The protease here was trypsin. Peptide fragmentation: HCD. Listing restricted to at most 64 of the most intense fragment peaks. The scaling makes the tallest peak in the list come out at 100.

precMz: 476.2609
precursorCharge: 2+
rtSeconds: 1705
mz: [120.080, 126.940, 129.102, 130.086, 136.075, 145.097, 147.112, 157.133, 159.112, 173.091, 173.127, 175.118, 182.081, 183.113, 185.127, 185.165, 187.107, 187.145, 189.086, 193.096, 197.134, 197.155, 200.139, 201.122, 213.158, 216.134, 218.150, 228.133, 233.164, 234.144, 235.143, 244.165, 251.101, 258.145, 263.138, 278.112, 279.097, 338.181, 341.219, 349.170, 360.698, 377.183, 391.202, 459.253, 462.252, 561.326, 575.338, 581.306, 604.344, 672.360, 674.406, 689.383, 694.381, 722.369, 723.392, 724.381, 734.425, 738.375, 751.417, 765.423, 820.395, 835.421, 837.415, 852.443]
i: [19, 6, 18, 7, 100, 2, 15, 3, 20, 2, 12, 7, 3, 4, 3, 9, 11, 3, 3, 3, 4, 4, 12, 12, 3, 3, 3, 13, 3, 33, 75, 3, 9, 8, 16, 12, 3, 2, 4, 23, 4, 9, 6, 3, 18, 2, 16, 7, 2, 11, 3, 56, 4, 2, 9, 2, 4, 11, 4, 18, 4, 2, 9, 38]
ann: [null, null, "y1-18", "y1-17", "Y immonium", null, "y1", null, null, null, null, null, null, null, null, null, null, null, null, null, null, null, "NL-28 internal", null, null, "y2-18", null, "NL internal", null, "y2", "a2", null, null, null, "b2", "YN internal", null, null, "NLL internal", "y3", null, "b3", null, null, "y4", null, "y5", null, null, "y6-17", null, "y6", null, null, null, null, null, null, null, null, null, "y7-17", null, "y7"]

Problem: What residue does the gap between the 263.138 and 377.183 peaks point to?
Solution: Observed difference: 114.045. Matching residue: asparagine (N). Residue mass: 114.043.

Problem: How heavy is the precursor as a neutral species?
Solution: 950.507 Da, obtained as 2 × (m/z − 1.00728).

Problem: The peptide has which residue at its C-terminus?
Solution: Lysine (K)

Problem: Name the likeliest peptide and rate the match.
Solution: {"VYNLLDSK": "99%"}

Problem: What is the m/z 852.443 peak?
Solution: That peak, m/z 852.443, is y7: the last 7 residues (YNLLDSK), charge 1+.